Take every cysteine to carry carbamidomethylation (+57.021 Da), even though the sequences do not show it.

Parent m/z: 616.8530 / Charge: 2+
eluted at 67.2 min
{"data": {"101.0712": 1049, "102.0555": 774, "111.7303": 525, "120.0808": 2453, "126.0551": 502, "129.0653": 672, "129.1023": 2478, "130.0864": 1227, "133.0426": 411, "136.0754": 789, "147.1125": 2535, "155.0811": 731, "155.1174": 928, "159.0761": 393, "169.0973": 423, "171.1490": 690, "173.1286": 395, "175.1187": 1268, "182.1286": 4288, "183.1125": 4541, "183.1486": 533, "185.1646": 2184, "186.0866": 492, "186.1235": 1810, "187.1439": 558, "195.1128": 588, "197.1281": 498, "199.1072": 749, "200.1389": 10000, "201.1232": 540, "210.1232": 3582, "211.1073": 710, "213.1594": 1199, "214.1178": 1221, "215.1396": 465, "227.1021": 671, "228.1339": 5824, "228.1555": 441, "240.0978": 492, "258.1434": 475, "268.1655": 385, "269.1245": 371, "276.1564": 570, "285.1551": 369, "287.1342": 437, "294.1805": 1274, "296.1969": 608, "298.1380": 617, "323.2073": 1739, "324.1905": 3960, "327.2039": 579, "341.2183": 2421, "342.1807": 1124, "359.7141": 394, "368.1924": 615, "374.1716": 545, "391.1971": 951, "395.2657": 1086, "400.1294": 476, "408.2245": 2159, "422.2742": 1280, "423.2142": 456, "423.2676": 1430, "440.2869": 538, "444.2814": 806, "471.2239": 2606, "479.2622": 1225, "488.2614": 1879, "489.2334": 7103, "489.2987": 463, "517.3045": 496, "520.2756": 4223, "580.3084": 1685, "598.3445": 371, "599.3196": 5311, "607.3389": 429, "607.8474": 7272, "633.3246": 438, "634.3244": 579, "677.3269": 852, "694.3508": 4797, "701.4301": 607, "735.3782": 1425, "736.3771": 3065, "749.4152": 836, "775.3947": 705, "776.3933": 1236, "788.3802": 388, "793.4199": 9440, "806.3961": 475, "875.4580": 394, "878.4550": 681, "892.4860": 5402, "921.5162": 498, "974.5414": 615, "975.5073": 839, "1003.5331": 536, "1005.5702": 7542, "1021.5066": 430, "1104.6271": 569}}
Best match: QVLVVNTANFK
Assignment confidence: 99%
Elemental formula: C56H93N15O16; Calculated monoisotopic mass: 1231.6925 Da; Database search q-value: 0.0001; Order not shown by the fragments: Q1-V2
Peak identities: 101.0712 is a_1+ | 120.0808 is immonium F | 129.1023 is y_1-H2O+ | 130.0864 is y_1-NH3+ | 147.1125 is y_1+ | 185.1646 is internal-VL-CO | 186.0866 is internal-AN | 186.1235 is internal-VN-CO | 200.1389 is a_2+ | 210.1232 is b_2-H2O+ | 211.1073 is b_2-NH3+ | 213.1594 is internal-VL | 214.1178 is internal-VN | 228.1339 is b_2+ | 269.1245 is internal-NTA-H2O | 287.1342 is internal-NTA | 294.1805 is y_2+ | 323.2073 is b_3-H2O+ | 324.1905 is b_3-NH3+ | 341.2183 is b_3+ | 391.1971 is y_3-NH3+ | 408.2245 is y_3+ | 422.2742 is b_4-H2O+ | 440.2869 is b_4+ | 479.2622 is y_4+ | 580.3084 is y_5+ | 607.8474 is prec-H2O++ | 677.3269 is y_6-NH3+ | 694.3508 is y_6+ | 776.3933 is y_7-NH3+ | 793.4199 is y_7+ | 875.4580 is y_8-NH3+ | 892.4860 is y_8+ | 921.5162 is b_9-H2O+ | 1005.5702 is y_9+

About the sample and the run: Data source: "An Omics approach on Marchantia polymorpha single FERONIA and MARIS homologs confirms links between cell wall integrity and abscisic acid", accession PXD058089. Biological source: Marchantia polymorpha. Sample details: run type: fraction series; material: thallus with rhizoids; pooled conditions: Tak-1, Tak-2, Mpfer-1, Mpmri-1; extract: strong cation exchange fractionation; fraction: SCX fraction 6. Cleaved with trypsin. Spectra were recorded on Q Exactive Plus using HCD fragmentation.